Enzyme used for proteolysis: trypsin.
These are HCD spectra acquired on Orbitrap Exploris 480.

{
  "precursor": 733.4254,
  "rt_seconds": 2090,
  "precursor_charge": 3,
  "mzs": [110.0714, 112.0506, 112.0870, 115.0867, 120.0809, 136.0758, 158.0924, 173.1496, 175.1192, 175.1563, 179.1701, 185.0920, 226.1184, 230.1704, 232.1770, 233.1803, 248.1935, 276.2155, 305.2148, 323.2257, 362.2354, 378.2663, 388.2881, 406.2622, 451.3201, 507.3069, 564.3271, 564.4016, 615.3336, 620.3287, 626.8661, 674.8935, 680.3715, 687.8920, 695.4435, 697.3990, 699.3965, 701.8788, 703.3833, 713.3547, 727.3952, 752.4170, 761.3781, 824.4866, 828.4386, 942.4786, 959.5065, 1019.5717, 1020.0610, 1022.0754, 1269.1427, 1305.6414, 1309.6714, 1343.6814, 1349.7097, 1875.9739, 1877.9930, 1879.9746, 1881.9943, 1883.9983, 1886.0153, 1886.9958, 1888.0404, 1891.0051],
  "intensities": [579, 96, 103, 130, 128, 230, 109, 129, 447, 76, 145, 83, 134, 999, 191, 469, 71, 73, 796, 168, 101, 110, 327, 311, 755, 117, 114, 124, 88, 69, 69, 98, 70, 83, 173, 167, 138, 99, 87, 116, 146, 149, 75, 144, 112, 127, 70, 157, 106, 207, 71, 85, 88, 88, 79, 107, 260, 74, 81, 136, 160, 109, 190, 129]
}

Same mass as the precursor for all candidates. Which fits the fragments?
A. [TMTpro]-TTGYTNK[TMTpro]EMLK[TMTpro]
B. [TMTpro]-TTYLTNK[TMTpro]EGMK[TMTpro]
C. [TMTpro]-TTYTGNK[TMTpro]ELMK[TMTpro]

A ([TMTpro]-TTGYTNK[TMTpro]EMLK[TMTpro]). Matched fragment ions of the b and y series: 12 for A, 3 for B and 9 for C.

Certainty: near certain
Marked peaks:
451.3201,y1
564.4016,y2
695.4435,y3
824.4866,y4
406.2622,b1
507.3069,b2
564.3271,b3
727.3952,b4
828.4386,b5
942.4786,b6
687.8920,b7^2+
752.4170,b8^2+
378.2663,a1
699.3965,a4
136.0758,Imm-Y
305.2148,whole tag